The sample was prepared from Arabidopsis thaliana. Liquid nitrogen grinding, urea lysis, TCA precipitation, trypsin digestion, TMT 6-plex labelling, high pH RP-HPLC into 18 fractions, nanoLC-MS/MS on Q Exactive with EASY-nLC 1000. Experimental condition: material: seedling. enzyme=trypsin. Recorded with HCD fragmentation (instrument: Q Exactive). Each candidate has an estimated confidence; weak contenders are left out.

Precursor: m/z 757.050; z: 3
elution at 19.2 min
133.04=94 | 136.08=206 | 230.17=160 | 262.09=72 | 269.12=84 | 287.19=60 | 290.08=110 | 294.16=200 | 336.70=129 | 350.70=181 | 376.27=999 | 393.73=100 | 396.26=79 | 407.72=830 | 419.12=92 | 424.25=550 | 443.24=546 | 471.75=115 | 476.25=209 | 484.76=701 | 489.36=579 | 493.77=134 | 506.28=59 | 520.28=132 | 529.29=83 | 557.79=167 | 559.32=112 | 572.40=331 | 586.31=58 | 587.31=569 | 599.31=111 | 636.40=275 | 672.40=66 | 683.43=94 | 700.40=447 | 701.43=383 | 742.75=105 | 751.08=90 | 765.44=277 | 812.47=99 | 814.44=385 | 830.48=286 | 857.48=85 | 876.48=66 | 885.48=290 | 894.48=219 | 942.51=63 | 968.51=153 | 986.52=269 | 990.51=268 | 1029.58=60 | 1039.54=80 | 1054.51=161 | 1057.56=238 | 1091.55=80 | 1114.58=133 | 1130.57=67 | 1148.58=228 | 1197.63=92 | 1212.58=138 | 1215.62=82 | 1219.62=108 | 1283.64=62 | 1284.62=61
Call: (+229.16)-GHYLNATAGTC(+57.02)EEM(+15.99)IK(+229.16)
Confidence: 50%
Alternative assignments: (+229.16)-GHYLNATAGTC(+57.02)EEM(+15.99)LK(+229.16) (50%)
Peak labels (best match): y1 376.27 | y2 489.36 | y3 636.40 | y4 765.44 | y5 894.48 | y6 1054.51 | y8 1212.58 | b1 287.19 | b2 424.25 | b3 587.31 | b3++ 294.16 | b4 700.40 | b4++ 350.70 | b5 814.44 | b5++ 407.72 | b6 885.48 | b6++ 443.24 | b7 986.52 | b7++ 493.77 | b8 1057.56 | b8++ 529.29 | b9 1114.58 | b9++ 557.79 | b10 1215.62 | y3-CH4SO 572.40 | y5-CH4SO 830.48 | y6-CH4SO 990.51 | y8-CH4SO 1148.58 | y9-CH4SO 1219.62 | b7-H2O 968.51 | b7-H2O++ 484.76 | b8-H2O++ 520.28 | b10-H2O 1197.63 | b10-H2O++ 599.31 | a2 396.26 | a3 559.32 | a4 672.40 | a6 857.48 | int TC(+57.02) 262.09 | int C(+57.02)E 290.08 | int C(+57.02)EE 419.12 | imm C(cam) 133.04 | imm Y 136.08 | tag ion 230.17